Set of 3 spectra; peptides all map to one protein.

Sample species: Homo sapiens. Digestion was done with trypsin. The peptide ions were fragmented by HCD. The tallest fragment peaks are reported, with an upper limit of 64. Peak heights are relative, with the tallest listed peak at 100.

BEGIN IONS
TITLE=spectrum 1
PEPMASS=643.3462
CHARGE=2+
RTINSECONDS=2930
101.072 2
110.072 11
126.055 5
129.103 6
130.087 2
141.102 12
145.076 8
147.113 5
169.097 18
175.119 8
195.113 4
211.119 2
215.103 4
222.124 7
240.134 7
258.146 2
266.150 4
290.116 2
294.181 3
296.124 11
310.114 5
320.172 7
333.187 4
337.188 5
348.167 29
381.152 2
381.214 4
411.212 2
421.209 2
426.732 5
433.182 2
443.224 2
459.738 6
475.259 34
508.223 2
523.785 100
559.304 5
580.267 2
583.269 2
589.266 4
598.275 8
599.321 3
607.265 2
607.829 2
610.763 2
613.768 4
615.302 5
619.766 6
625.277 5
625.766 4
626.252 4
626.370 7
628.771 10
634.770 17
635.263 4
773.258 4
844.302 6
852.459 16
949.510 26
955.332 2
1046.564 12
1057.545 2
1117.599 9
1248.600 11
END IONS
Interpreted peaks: 147.113 [y1]; 852.459 [y7]; 426.732 [y7 2+]; 949.510 [y8]; 475.259 [y8 2+]; 1046.564 [y9]; 523.785 [y9 2+]; 1117.599 [y10]; 559.304 [y10 2+]; 607.829 [y11 2+]; 169.097 [b2]; 240.134 [b3]; 337.188 [b4]; 129.103 [y1-H2O]; 130.087 [y1-NH3]; 599.321 [y11-NH3 2+]; 222.124 [b3-H2O]; 141.102 [a2]; 195.113 [int. PP]; 266.150 [int. PAP]; 421.209 [int. PPPE]
Assignment: APAPPPEPERPK [0.99]

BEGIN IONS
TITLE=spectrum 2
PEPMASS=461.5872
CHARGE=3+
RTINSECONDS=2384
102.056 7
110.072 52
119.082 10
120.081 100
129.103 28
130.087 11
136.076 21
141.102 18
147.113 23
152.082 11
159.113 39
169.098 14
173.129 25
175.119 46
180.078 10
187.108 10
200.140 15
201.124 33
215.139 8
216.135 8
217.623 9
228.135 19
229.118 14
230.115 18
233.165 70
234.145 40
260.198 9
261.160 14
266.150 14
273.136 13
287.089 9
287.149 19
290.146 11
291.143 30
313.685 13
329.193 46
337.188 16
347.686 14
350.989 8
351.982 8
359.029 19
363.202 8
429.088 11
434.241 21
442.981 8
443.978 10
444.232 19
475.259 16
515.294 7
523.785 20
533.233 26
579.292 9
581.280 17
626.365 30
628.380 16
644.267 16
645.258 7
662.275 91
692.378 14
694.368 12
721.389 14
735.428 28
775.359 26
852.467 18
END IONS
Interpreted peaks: 147.113 [y1]; 626.365 [y5]; 313.685 [y5 2+]; 852.467 [y7]; 475.259 [y8 2+]; 523.785 [y9 2+]; 169.098 [b2]; 266.150 [b3]; 337.188 [b4]; 434.241 [b5]; 129.103 [y1-H2O]; 130.087 [y1-NH3]; 141.102 [a2]; 102.056 [imm. E]
Assignment: PAPAPPPEPERPK [0.99]

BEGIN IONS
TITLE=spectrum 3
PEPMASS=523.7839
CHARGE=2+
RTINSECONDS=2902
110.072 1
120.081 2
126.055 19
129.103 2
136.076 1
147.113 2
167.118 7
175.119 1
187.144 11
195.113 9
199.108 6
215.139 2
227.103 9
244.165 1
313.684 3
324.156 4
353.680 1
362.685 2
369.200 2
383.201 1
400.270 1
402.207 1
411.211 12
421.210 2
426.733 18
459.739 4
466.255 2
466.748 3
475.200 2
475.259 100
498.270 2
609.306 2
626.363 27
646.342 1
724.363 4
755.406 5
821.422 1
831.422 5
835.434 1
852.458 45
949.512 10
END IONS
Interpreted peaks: 147.113 [y1]; 244.165 [y2]; 400.270 [y3]; 626.363 [y5]; 313.684 [y5 2+]; 755.406 [y6]; 852.458 [y7]; 426.733 [y7 2+]; 949.512 [y8]; 475.259 [y8 2+]; 195.113 [b2]; 421.210 [b4]; 402.207 [b7 2+]; 129.103 [y1-H2O]; 369.200 [y6-H2O 2+]; 835.434 [y7-NH3]; 466.255 [y8-H2O 2+]; 466.748 [y8-NH3 2+]; 167.118 [a2]; 199.108 [int. PE-CO]; 227.103 [int. PE]; 324.156 [int. PPE]
Assignment: PPPEPERPK [0.99]

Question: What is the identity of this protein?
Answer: Myosin light chain 3 (MYL3, P08590).

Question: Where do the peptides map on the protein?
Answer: PAPAPPPEPERPK (21-33), APAPPPEPERPK (22-33), PPPEPERPK (25-33).

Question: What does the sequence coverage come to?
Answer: Residue count: 13 covered of 195 total (7%).